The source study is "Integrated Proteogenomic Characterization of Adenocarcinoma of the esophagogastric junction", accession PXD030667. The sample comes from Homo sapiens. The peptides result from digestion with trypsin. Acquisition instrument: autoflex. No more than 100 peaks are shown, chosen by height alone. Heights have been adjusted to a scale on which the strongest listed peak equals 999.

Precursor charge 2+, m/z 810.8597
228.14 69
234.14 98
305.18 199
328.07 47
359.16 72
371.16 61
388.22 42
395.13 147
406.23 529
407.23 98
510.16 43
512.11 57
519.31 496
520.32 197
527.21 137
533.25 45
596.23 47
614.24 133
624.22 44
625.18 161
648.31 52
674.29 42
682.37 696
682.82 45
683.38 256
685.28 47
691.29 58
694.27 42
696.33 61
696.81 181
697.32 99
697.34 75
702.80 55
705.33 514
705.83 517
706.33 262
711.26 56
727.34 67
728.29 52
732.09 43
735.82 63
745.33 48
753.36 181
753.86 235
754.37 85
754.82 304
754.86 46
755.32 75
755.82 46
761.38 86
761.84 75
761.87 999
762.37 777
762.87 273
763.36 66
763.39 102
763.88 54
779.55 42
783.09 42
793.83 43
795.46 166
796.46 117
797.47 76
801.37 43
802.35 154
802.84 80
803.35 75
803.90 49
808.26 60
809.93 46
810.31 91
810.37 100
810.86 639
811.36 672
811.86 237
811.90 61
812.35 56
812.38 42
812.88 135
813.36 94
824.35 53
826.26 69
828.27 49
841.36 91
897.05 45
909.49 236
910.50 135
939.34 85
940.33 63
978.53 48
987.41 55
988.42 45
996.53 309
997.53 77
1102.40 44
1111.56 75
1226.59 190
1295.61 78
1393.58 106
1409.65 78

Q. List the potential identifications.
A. INS[Phospho]DDSNLYLTASK (prob. 99%)

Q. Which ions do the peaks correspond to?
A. 234.14 y2; 305.18 y3; 406.23 y4; 519.31 y5; 682.37 y6; 795.46 y7; 909.49 y8; 996.53 y9; 1111.56 y10; 1226.59 y11; 1393.58 y12; 228.14 b2; 395.13 b3; 510.16 b4; 625.18 b5; 826.26 b7; 939.34 b8; 1102.40 b9; 388.22 y4-H2O; 978.53 y9-H2O; 1295.61 y12-H3PO4; 648.31 y12-H3PO4^2; 1409.65 y13-H3PO4; 705.33 y13-H3PO4^2; 527.21 b5-H3PO4; 614.24 b6-H3PO4; 728.29 b7-H3PO4; 808.26 b7-H2O; 841.36 b8-H3PO4; 761.87 p-H3PO4^2; 802.35 p-NH3^2; 810.86 p^2; 407.23 y4 isotope; 520.32 y5 isotope; 683.38 y6 isotope; 705.83 y13-H3PO4^2 isotope; 706.33 y13-H3PO4^2 2nd isotope; 762.37 p-H3PO4^2 isotope; 762.87 p-H3PO4^2 2nd isotope; 796.46 y7 isotope; 811.36 p^2 isotope; 811.86 p^2 2nd isotope; 812.35 p^2 3rd isotope; 910.50 y8 isotope; 997.53 y9 isotope

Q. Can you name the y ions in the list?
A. y2, y3, y4, y5, y6, y7, y8, y9, y10, y11 and y12.

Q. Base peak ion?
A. The annotation at m/z 761.87 is p-H3PO4^2, which stands for the whole peptide after loss of phosphoric acid.

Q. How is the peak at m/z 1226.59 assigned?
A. Ion y11 is the peak at m/z 1226.59: the last 11 residues (DDSNLYLTASK), charge 1+.